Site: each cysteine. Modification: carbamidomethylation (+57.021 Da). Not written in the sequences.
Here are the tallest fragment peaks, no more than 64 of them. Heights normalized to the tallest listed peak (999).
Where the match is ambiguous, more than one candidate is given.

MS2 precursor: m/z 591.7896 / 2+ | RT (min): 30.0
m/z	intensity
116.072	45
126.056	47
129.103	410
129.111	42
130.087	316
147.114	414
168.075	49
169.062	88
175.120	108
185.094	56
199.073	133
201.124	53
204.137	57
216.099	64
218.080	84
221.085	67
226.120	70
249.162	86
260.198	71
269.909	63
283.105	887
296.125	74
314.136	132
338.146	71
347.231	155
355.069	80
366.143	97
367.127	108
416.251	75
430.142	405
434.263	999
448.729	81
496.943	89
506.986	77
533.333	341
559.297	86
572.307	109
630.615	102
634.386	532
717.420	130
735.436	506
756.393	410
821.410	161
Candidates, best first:
- EGNM[Oxidation]TTVSSLK (very strong)
Mods: oxidation on M4; Monoisotopic mass: 1181.5598 Da; From protein: Tetratricopeptide repeat protein 21A (TTC21A, Q8NDW8); Organism: Homo sapiens; Observed mass: 1181.565 Da; Stretches of unproven order: E1-M4
Ions assigned: 129.103 is y1-H2O, 130.087 is y1-NH3, 147.114 is y1, 169.062 is b2-H2O, 201.124 is internal-TV, 260.198 is y2, 283.105 is b3-H2O, 347.231 is y3, 416.251 is y4-H2O, 430.142 is b4-H2O, 434.263 is y4, 533.333 is y5, 634.386 is y6, 717.420 is y7-H2O, 735.436 is y7

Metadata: The sample material stems from Homo sapiens. Proteins were cut into peptides with trypsin. Method used for fragmentation: HCD.